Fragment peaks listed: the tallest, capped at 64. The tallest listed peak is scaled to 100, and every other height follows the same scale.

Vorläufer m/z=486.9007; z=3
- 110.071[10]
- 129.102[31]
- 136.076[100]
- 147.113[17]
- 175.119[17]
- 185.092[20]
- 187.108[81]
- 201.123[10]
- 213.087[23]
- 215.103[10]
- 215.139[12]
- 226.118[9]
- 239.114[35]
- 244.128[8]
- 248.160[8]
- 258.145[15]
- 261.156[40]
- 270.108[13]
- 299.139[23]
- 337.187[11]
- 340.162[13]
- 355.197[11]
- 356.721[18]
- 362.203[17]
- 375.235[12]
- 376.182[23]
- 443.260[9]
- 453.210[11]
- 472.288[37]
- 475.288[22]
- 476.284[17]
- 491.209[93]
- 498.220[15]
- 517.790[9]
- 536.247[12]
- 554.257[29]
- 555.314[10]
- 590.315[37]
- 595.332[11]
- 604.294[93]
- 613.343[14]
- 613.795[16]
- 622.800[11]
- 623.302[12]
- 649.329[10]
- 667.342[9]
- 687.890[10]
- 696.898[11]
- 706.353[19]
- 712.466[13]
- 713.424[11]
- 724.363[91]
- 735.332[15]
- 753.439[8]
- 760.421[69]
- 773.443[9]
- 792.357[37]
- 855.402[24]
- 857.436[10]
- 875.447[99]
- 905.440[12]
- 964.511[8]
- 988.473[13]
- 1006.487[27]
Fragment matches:
| m/z | ion |
|---|---|
| 110.071 | imm. H |
| 129.102 | y1-H2O |
| 147.113 | y1 |
| 187.108 | a2 |
| 201.123 | int(VT) |
| 215.103 | b2 |
| 215.139 | int(TL) |
| 239.114 | int(TH) |
| 244.128 | y2-NH3 |
| 261.156 | y2 |
| 340.162 | int(THT) |
| 376.182 | y3 |
| 453.210 | b4 |
| 491.209 | y4 |
| 536.247 | b5-H2O |
| 554.257 | b5 |
| 604.294 | y5 |
| 613.795 | y11-H2O++ |
| 622.800 | y11++ |
| 623.302 | y11++ 13C |
| 649.329 | b6-H2O |
| 667.342 | b6 |
| 706.353 | b7-H2O |
| 724.363 | b7 |
| 735.332 | y6 |
| 792.357 | y7 |
| 855.402 | b8 |
| 905.440 | y8 |
| 988.473 | y9-H2O |
| 1006.487 | y9 |
Best hit: DVTHTLGMLDDNK
Confidence: 0.99
PTMs: none; Precursor error: -1.2 ppm; Cleavages seen: 10 of 12; Precursor neutral mass: 1457.680 Da; Residues the ladder does not order: D1-V2, T3-H4

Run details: Sampled organism(s): Saccharomyces cerevisiae. The peptides result from digestion with trypsin. Instrument for these spectra: Orbitrap Fusion Lumos.